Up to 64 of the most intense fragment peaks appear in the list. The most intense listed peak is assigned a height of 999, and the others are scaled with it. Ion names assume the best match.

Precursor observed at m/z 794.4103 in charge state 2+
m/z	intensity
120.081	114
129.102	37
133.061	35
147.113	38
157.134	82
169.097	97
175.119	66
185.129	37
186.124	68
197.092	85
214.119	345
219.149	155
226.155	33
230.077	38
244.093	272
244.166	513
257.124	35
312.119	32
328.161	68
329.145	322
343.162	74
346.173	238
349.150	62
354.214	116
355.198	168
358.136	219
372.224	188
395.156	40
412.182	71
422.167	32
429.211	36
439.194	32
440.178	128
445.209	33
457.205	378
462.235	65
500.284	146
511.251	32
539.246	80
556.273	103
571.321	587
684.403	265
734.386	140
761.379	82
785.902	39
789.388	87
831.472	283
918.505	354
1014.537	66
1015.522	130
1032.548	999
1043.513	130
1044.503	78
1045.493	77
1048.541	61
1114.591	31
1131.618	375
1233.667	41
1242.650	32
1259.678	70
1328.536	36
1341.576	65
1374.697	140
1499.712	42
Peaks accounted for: 147.113 -> y1, 244.166 -> y2, 372.224 -> y3, 500.284 -> y4, 571.321 -> y5, 684.403 -> y6, 831.472 -> y7, 918.505 -> y8, 1032.548 -> y9, 1131.618 -> y10, 1259.678 -> y11, 1374.697 -> y12, 214.119 -> b2, 329.145 -> b3, 457.205 -> b4, 556.273 -> b5, 129.102 -> y1-H2O, 226.155 -> y2-H2O, 354.214 -> y3-H2O, 355.198 -> y3-NH3, 1014.537 -> y9-H2O, 1015.522 -> y9-NH3, 1114.591 -> y10-NH3, 1242.650 -> y11-NH3, 197.092 -> b2-NH3, 312.119 -> b3-NH3, 439.194 -> b4-H2O, 440.178 -> b4-NH3, 539.246 -> b5-NH3, 186.124 -> a2, 429.211 -> a4, 785.902 -> precursor-NH3^2, 157.134 -> IA-CO internal, 185.129 -> IA internal, 230.077 -> ND internal, 244.093 -> DQ internal, 257.124 -> QQ internal, 328.161 -> AQQ internal, 343.162 -> DQV internal, 349.150 -> NSF internal, 358.136 -> NDQ internal, 462.235 -> NSFI internal, 120.081 -> imm F
Candidate: VNDQVNSFIAQQPK, probability 99%
Modifications: none | Formula: C69H110N20O23 | Mass error: +0.5 ppm | Bonds covered: 12 of 13 | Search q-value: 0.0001 | From protein: Chaperone protein ClpB 2 (clpB2, P74361) | Residues: 62-75 | Protein's organism: Synechocystis sp. | Stretches of unproven order: V1-N2

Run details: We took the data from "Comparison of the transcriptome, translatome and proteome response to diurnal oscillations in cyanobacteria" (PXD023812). Origin (species): Synechocystis sp. PCC 6803 substr. GT-I. Recorded for this sample: strain: PCC 6803 substrain GT-I; material: cells; medium: BG-11; setting: turbidostat photobioreactor, artificial day-night light regime, 7% CO2. Cleavage enzyme: trypsin. Fragmentation was carried out by HCD, with Q Exactive HF as the instrument.